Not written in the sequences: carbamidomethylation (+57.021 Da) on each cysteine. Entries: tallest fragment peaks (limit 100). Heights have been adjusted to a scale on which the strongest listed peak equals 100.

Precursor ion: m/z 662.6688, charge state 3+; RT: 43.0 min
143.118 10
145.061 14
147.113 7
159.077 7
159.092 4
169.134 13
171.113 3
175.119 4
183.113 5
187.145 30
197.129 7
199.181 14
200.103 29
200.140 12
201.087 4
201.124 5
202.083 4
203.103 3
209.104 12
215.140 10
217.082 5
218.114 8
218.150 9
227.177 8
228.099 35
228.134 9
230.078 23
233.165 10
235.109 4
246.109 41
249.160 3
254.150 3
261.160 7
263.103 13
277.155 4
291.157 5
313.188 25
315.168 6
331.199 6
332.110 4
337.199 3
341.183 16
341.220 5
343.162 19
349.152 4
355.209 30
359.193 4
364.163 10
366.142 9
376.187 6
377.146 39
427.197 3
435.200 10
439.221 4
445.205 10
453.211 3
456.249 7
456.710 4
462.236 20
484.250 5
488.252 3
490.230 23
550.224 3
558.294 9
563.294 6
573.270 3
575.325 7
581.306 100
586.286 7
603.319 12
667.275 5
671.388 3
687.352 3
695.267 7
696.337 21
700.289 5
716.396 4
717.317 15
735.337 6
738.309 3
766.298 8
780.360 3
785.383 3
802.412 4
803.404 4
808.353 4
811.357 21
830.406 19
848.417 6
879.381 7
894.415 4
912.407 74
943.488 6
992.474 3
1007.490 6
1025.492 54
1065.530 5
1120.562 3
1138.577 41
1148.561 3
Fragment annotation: none
Peptide matches: no confident match
Precursor neutral mass: 1984.985 Da

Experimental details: Proteins were cut into peptides with trypsin. Measurements were performed with Q Exactive HF as the instrument.